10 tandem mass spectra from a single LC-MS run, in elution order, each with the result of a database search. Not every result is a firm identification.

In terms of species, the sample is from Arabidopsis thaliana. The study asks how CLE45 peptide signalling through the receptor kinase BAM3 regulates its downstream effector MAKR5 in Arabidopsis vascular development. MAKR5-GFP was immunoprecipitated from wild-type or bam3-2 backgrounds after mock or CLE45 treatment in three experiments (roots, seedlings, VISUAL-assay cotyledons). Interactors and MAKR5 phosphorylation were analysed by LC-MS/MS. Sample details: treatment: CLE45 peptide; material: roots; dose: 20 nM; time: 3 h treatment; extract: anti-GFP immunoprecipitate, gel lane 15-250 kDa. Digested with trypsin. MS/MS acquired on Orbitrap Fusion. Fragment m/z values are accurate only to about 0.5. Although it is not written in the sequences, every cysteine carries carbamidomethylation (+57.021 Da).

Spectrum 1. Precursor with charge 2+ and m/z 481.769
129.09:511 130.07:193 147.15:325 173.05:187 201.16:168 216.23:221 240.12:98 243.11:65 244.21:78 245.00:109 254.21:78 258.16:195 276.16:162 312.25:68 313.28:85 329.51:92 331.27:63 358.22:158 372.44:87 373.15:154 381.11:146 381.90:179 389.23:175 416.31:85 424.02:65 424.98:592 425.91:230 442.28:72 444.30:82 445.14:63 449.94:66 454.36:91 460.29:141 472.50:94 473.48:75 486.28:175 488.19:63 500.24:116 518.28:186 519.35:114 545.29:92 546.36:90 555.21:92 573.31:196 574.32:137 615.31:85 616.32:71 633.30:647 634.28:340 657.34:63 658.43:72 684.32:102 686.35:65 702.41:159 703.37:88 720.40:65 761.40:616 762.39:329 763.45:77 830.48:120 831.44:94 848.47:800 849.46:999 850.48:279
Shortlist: no peptide assigned
Measured neutral mass: 961.523 Da

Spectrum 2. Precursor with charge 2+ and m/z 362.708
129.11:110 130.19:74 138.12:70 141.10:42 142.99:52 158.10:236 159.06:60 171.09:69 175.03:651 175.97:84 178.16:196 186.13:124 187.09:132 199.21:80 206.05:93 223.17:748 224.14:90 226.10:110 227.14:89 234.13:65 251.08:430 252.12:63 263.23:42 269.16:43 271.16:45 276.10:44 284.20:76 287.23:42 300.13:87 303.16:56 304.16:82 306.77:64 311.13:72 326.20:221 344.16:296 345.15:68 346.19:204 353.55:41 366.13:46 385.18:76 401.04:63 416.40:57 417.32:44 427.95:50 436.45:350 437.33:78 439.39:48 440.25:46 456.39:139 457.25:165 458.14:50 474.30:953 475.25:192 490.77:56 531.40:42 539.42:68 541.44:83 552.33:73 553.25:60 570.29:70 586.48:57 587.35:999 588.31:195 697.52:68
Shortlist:
1. HLQAGAK (prob. 80%)
Measured neutral mass: 723.401 Da
Ion assignments:
129.11 110 y1-H2O+
130.19 74 unassigned
138.12 70 unassigned
141.10 42 unassigned
142.99 52 unassigned
158.10 236 unassigned
159.06 60 unassigned
171.09 69 unassigned
175.03 651 unassigned
175.97 84 unassigned
178.16 196 unassigned
186.13 124 unassigned
187.09 132 unassigned
199.21 80 unassigned
206.05 93 unassigned
223.17 748 a2+
224.14 90 unassigned
226.10 110 unassigned
227.14 89 unassigned
234.13 65 unassigned
251.08 430 b2+
252.12 63 unassigned
263.23 42 unassigned
269.16 43 unassigned
271.16 45 unassigned
276.10 44 unassigned
284.20 76 unassigned
287.23 42 unassigned
300.13 87 unassigned
303.16 56 unassigned
304.16 82 unassigned
306.77 64 unassigned
311.13 72 unassigned
326.20 221 unassigned
344.16 296 unassigned
345.15 68 unassigned
346.19 204 y4+
353.55 41 unassigned
366.13 46 unassigned
385.18 76 unassigned
401.04 63 unassigned
416.40 57 unassigned
417.32 44 unassigned
427.95 50 unassigned
436.45 350 unassigned
437.33 78 unassigned
439.39 48 unassigned
440.25 46 unassigned
456.39 139 unassigned
457.25 165 y5-NH3+
458.14 50 y5-NH3+ isotope
474.30 953 y5+
475.25 192 y5+ isotope
490.77 56 unassigned
531.40 42 unassigned
539.42 68 unassigned
541.44 83 unassigned
552.33 73 unassigned
553.25 60 unassigned
570.29 70 y6-NH3+
586.48 57 unassigned
587.35 999 y6+
588.31 195 y6+ isotope
697.52 68 unassigned

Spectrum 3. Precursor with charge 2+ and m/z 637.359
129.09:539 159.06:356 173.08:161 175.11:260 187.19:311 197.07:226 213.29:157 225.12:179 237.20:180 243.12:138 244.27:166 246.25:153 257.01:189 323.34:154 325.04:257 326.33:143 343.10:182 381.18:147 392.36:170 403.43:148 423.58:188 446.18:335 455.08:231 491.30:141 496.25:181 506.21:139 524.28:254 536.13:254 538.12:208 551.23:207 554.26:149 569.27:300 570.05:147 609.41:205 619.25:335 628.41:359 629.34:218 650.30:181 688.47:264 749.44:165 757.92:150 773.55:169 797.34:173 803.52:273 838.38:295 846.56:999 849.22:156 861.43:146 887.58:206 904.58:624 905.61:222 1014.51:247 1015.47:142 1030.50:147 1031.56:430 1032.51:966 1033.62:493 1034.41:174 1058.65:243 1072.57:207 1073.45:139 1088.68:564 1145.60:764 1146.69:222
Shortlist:
1. KLQTDELATVR (prob. 99%)
Elemental formula: C54H96N16O19
Theoretical neutral mass: 1272.7038 Da
Measured neutral mass: 1272.703 Da
Ion assignments:
129.09 539 unassigned
159.06 356 unassigned
173.08 161 unassigned
175.11 260 y1+
187.19 311 unassigned
197.07 226 unassigned
213.29 157 unassigned
225.12 179 b2-NH3+
237.20 180 unassigned
243.12 138 unassigned
244.27 166 unassigned
246.25 153 unassigned
257.01 189 unassigned
323.34 154 unassigned
325.04 257 unassigned
326.33 143 unassigned
343.10 182 unassigned
381.18 147 unassigned
392.36 170 unassigned
403.43 148 unassigned
423.58 188 unassigned
446.18 335 y4+
455.08 231 unassigned
491.30 141 unassigned
496.25 181 unassigned
506.21 139 unassigned
524.28 254 unassigned
536.13 254 unassigned
538.12 208 unassigned
551.23 207 unassigned
554.26 149 unassigned
569.27 300 b5-NH3+
570.05 147 unassigned
609.41 205 unassigned
619.25 335 unassigned
628.41 359 precursor-H2O++
629.34 218 unassigned
650.30 181 unassigned
688.47 264 y6+
749.44 165 unassigned
757.92 150 unassigned
773.55 169 unassigned
797.34 173 unassigned
803.52 273 y7+
838.38 295 unassigned
846.56 999 unassigned
849.22 156 unassigned
861.43 146 unassigned
887.58 206 unassigned
904.58 624 y8+
905.61 222 y8+ isotope
1014.51 247 y9-H2O+
1015.47 142 y9-H2O+ isotope
1030.50 147 unassigned
1031.56 430 unassigned
1032.51 966 y9+
1033.62 493 y9+ isotope
1034.41 174 unassigned
1058.65 243 unassigned
1072.57 207 unassigned
1073.45 139 unassigned
1088.68 564 unassigned
1145.60 764 y10+
1146.69 222 y10+ isotope

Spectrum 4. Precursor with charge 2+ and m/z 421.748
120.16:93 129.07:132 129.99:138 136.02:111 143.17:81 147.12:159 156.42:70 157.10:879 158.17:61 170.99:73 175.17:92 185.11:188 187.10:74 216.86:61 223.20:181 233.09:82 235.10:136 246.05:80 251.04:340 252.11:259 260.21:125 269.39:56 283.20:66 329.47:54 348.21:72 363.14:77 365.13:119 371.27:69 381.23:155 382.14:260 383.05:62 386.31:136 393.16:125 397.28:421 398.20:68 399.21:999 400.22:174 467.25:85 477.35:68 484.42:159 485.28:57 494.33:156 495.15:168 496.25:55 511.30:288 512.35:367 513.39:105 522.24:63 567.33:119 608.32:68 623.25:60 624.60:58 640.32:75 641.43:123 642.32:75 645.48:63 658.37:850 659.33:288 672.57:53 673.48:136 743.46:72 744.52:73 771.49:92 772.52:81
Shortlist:
1. ALFNHLK (prob. 95%)
Elemental formula: C40H63N11O9
Theoretical neutral mass: 841.4810 Da
Protein's organism: Arabidopsis thaliana
Measured neutral mass: 841.481 Da
Ion assignments:
120.16 93 Imm-F
129.07 132 y1-H2O+
129.99 138 unassigned
136.02 111 unassigned
143.17 81 unassigned
147.12 159 y1+
156.42 70 unassigned
157.10 879 a2+
158.17 61 unassigned
170.99 73 unassigned
175.17 92 unassigned
185.11 188 b2+
187.10 74 unassigned
216.86 61 unassigned
223.20 181 unassigned
233.09 82 unassigned
235.10 136 unassigned
246.05 80 unassigned
251.04 340 unassigned
252.11 259 unassigned
260.21 125 y2+
269.39 56 unassigned
283.20 66 unassigned
329.47 54 unassigned
348.21 72 unassigned
363.14 77 unassigned
365.13 119 unassigned
371.27 69 unassigned
381.23 155 unassigned
382.14 260 unassigned
383.05 62 unassigned
386.31 136 y6++
393.16 125 unassigned
397.28 421 y3+
398.20 68 y3+ isotope
399.21 999 unassigned
400.22 174 unassigned
467.25 85 unassigned
477.35 68 unassigned
484.42 159 unassigned
485.28 57 unassigned
494.33 156 unassigned
495.15 168 unassigned
496.25 55 unassigned
511.30 288 y4+
512.35 367 unassigned
513.39 105 unassigned
522.24 63 unassigned
567.33 119 unassigned
608.32 68 unassigned
623.25 60 unassigned
624.60 58 unassigned
640.32 75 y5-H2O+
641.43 123 unassigned
642.32 75 unassigned
645.48 63 unassigned
658.37 850 y5+
659.33 288 y5+ isotope
672.57 53 unassigned
673.48 136 unassigned
743.46 72 unassigned
744.52 73 unassigned
771.49 92 y6+
772.52 81 unassigned

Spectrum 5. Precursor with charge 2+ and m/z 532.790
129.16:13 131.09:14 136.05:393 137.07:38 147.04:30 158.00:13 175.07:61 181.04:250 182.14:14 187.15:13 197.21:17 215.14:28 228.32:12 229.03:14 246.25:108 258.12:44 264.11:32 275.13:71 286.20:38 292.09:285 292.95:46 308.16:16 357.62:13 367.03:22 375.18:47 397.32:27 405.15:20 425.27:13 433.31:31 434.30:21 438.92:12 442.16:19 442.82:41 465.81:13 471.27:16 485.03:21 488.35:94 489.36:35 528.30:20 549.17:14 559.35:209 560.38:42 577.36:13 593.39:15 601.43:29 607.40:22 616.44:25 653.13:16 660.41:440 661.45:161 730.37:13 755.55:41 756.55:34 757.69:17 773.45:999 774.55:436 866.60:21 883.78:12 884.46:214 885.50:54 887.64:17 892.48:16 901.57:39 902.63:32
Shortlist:
1. YKLGAEDLR (prob. 40%)
Measured neutral mass: 1063.565 Da
Ion assignments:
129.16 13 unassigned
131.09 14 unassigned
136.05 393 unassigned
137.07 38 unassigned
147.04 30 unassigned
158.00 13 unassigned
175.07 61 y1+
181.04 250 unassigned
182.14 14 unassigned
187.15 13 unassigned
197.21 17 unassigned
215.14 28 unassigned
228.32 12 unassigned
229.03 14 unassigned
246.25 108 unassigned
258.12 44 unassigned
264.11 32 a2+
275.13 71 b2-NH3+
286.20 38 unassigned
292.09 285 b2+
292.95 46 unassigned
308.16 16 unassigned
357.62 13 unassigned
367.03 22 unassigned
375.18 47 unassigned
397.32 27 unassigned
405.15 20 b3+
425.27 13 unassigned
433.31 31 unassigned
434.30 21 unassigned
438.92 12 unassigned
442.16 19 unassigned
442.82 41 unassigned
465.81 13 unassigned
471.27 16 unassigned
485.03 21 unassigned
488.35 94 unassigned
489.36 35 unassigned
528.30 20 unassigned
549.17 14 unassigned
559.35 209 unassigned
560.38 42 unassigned
577.36 13 unassigned
593.39 15 unassigned
601.43 29 unassigned
607.40 22 unassigned
616.44 25 unassigned
653.13 16 unassigned
660.41 440 y6+
661.45 161 y6+ isotope
730.37 13 unassigned
755.55 41 y7-H2O+
756.55 34 unassigned
757.69 17 unassigned
773.45 999 y7+
774.55 436 y7+ isotope
866.60 21 unassigned
883.78 12 unassigned
884.46 214 y8-NH3+
885.50 54 y8-NH3+ isotope
887.64 17 unassigned
892.48 16 unassigned
901.57 39 y8+
902.63 32 unassigned

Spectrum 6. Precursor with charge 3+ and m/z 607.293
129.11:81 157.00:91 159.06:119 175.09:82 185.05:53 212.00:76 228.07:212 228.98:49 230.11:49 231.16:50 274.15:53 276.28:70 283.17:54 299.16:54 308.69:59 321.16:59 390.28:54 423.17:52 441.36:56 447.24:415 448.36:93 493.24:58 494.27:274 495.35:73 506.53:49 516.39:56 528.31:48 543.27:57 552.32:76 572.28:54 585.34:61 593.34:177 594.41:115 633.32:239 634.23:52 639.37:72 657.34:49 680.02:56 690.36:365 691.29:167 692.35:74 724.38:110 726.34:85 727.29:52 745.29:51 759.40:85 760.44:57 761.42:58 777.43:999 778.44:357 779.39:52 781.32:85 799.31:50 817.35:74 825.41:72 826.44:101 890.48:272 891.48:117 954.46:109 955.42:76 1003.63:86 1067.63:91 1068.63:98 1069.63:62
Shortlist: unidentified
Measured neutral mass: 1818.857 Da

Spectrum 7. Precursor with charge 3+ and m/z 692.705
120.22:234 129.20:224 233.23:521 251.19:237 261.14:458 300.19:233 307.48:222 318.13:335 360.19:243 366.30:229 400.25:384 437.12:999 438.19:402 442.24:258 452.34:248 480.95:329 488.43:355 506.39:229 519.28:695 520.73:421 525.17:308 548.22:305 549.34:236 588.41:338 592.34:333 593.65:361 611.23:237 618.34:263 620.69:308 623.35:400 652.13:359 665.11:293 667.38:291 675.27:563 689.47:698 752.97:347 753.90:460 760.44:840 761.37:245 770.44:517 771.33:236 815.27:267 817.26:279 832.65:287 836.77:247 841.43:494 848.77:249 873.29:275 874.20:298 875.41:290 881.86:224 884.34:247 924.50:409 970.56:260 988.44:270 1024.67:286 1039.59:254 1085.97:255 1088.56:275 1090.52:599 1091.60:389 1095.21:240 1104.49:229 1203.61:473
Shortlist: unknown
Measured neutral mass: 2075.093 Da

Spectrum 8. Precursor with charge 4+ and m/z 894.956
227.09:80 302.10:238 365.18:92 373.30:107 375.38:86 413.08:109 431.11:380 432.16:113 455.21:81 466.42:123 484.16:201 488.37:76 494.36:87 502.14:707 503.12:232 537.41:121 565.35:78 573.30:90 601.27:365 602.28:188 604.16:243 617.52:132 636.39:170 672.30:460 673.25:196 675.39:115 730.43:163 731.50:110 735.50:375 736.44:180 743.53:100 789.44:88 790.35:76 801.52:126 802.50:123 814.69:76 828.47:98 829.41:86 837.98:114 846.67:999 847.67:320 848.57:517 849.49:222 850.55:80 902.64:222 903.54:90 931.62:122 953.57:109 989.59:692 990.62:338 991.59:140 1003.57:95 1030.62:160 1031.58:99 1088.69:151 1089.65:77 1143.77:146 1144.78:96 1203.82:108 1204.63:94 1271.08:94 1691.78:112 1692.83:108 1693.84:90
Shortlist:
1. (+42.01)-SGDEAVAAPVVPPVAEAAVIPEDM(+15.99)DVSTALELTVR (prob. 99%)
Elemental formula: C155H254N38O56S
Theoretical neutral mass: 3575.7917 Da
Protein's organism: Arabidopsis thaliana
Measured neutral mass: 3575.795 Da
Ion assignments:
227.09 80 unassigned
302.10 238 b3+
365.18 92 unassigned
373.30 107 unassigned
375.38 86 y3+
413.08 109 b4-H2O+
431.11 380 b4+
432.16 113 b4+ isotope
455.21 81 unassigned
466.42 123 unassigned
484.16 201 b5-H2O+
488.37 76 y4+
494.36 87 unassigned
502.14 707 b5+
503.12 232 b5+ isotope
537.41 121 unassigned
565.35 78 unassigned
573.30 90 a6+
601.27 365 b6+
602.28 188 b6+ isotope
604.16 243 unassigned
617.52 132 y5+
636.39 170 unassigned
672.30 460 b7+
673.25 196 b7+ isotope
675.39 115 unassigned
730.43 163 y6+
731.50 110 unassigned
735.50 375 unassigned
736.44 180 unassigned
743.53 100 unassigned
789.44 88 unassigned
790.35 76 unassigned
801.52 126 y7+
802.50 123 unassigned
814.69 76 unassigned
828.47 98 b18-H2O++
829.41 86 unassigned
837.98 114 unassigned
846.67 999 y15++
847.67 320 unassigned
848.57 517 unassigned
849.49 222 unassigned
850.55 80 unassigned
902.64 222 y8+
903.54 90 y8+ isotope
931.62 122 unassigned
953.57 109 unassigned
989.59 692 y9+
990.62 338 y9+ isotope
991.59 140 unassigned
1003.57 95 unassigned
1030.62 160 unassigned
1031.58 99 unassigned
1088.69 151 y10+
1089.65 77 y10+ isotope
1143.77 146 unassigned
1144.78 96 unassigned
1203.82 108 y11+
1204.63 94 unassigned
1271.08 94 unassigned
1691.78 112 y15+
1692.83 108 y15+ isotope
1693.84 90 unassigned

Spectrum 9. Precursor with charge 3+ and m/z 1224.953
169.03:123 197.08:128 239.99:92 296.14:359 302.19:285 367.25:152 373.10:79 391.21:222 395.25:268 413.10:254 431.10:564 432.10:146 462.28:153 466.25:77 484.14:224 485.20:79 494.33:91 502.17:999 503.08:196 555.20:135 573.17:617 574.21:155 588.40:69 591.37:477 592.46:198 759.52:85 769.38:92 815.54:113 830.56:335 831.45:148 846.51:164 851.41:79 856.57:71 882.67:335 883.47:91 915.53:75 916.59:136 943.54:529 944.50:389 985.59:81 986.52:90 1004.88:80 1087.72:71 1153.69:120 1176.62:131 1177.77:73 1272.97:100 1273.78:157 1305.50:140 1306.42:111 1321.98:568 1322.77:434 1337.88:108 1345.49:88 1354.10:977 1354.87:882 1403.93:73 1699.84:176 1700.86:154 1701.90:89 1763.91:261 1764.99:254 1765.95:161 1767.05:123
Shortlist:
1. (+42.01)-SGDEAAPVVVPPPVAEPAAIPEDMDLM(+15.99)TALELTLR (prob. 85%)
Elemental formula: C161H262N38O55S2
Theoretical neutral mass: 3671.8314 Da
Protein's organism: Arabidopsis thaliana
Measured neutral mass: 3671.837 Da
Ion assignments:
169.03 123 b2-H2O+
197.08 128 unassigned
239.99 92 unassigned
296.14 359 unassigned
302.19 285 b3+
367.25 152 unassigned
373.10 79 y6++
391.21 222 unassigned
395.25 268 unassigned
413.10 254 b4-H2O+
431.10 564 b4+
432.10 146 b4+ isotope
462.28 153 unassigned
466.25 77 unassigned
484.14 224 b5-H2O+
485.20 79 b5-H2O+ isotope
494.33 91 unassigned
502.17 999 b5+
503.08 196 b5+ isotope
555.20 135 b6-H2O+
573.17 617 b6+
574.21 155 b6+ isotope
588.40 69 unassigned
591.37 477 unassigned
592.46 198 unassigned
759.52 85 unassigned
769.38 92 b8+ or y13++
815.54 113 y7+
830.56 335 unassigned
831.45 148 unassigned
846.51 164 unassigned
851.41 79 b9-NH3+
856.57 71 unassigned
882.67 335 y15++
883.47 91 unassigned
915.53 75 unassigned
916.59 136 y8+
943.54 529 unassigned
944.50 389 unassigned
985.59 81 unassigned
986.52 90 unassigned
1004.88 80 unassigned
1087.72 71 unassigned
1153.69 120 unassigned
1176.62 131 y10+
1177.77 73 y10+ isotope
1272.97 100 unassigned
1273.78 157 unassigned
1305.50 140 b26++ or y24++
1306.42 111 unassigned
1321.98 568 unassigned
1322.77 434 unassigned
1337.88 108 unassigned
1345.49 88 unassigned
1354.10 977 y25++
1354.87 882 unassigned
1403.93 73 unassigned
1699.84 176 unassigned
1700.86 154 unassigned
1701.90 89 unassigned
1763.91 261 y15+
1764.99 254 y15+ isotope
1765.95 161 unassigned
1767.05 123 unassigned

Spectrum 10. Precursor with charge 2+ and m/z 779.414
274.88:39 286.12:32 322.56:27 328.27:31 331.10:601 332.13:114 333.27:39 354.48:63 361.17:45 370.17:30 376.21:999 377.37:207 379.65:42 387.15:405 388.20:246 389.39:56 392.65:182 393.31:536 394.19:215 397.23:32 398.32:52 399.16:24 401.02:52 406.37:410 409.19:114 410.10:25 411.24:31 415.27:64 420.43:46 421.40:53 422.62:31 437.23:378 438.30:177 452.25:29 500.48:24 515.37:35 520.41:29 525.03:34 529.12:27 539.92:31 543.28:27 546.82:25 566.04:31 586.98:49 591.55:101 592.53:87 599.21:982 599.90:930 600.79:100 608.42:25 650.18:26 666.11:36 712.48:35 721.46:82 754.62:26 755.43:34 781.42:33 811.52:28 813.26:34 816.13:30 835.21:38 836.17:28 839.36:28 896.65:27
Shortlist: none found
Measured neutral mass: 1556.813 Da